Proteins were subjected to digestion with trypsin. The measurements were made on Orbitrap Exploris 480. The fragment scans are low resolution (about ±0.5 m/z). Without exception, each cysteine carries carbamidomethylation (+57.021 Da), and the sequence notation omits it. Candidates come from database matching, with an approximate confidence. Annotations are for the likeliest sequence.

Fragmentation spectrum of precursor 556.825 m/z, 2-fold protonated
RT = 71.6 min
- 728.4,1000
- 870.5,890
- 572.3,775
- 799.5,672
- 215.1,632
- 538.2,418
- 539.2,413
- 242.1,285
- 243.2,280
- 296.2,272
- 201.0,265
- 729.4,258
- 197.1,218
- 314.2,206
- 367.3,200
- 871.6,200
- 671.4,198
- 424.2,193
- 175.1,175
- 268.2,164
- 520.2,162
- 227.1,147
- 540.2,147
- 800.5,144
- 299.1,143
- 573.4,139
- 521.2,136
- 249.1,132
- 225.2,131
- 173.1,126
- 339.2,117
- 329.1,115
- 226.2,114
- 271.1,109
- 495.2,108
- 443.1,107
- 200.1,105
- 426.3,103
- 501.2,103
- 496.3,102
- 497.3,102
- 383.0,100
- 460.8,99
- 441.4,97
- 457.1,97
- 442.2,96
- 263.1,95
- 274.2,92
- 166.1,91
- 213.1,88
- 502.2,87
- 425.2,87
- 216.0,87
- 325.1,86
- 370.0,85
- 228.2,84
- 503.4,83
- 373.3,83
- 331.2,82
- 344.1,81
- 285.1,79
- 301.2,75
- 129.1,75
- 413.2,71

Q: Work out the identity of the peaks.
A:
- y7, 728.4
- y9, 870.5
- y5, 572.3
- y8, 799.5
- a2, 215.1
- b2, 243.2
- b3-H2O, 296.2
- y7 isotope, 729.4
- b3, 314.2
- b4-H2O, 367.3
- y9 isotope, 871.6
- y6, 671.4
- b5-H2O, 424.2
- y1, 175.1
- y8 isotope, 800.5
- y5 isotope, 573.4
- b2-H2O, 225.2
- y4, 501.2
- y2, 274.2
- y3, 373.3

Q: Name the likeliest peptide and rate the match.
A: ELAAGVAQVVR (near certain)

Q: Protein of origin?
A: BAG domain-containing protein (A0A3Q7FL82), residues 370 to 380.

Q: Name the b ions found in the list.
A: b2 and b3.